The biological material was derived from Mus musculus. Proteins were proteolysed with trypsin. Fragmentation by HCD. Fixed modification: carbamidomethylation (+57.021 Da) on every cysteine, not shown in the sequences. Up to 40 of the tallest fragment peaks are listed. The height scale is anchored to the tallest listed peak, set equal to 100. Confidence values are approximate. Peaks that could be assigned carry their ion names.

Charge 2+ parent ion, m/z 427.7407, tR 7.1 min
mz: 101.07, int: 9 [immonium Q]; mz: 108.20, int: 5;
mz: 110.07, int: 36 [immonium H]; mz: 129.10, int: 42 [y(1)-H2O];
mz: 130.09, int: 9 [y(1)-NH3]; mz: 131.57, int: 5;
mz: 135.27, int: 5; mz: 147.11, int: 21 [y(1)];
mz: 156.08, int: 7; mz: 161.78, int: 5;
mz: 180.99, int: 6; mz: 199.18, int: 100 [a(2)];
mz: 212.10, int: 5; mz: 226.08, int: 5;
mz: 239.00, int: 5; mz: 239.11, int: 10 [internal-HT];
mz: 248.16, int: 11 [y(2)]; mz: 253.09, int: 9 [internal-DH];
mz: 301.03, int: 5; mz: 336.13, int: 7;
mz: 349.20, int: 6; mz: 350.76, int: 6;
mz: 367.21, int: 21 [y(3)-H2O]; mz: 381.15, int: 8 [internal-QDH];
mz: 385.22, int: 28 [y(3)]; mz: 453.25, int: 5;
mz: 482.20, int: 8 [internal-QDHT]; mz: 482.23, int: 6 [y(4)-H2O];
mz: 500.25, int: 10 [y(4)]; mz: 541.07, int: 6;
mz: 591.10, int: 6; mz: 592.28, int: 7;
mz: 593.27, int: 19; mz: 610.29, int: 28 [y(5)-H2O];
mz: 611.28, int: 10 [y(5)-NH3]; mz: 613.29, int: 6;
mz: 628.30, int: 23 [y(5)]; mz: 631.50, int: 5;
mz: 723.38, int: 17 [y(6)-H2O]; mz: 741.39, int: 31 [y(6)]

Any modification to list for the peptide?
None.

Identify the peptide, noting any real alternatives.
LLQDHTK, firm, 99%

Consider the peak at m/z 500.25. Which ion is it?
m/z 500.25 = y(4); the last 4 residues (DHTK), charge 1+.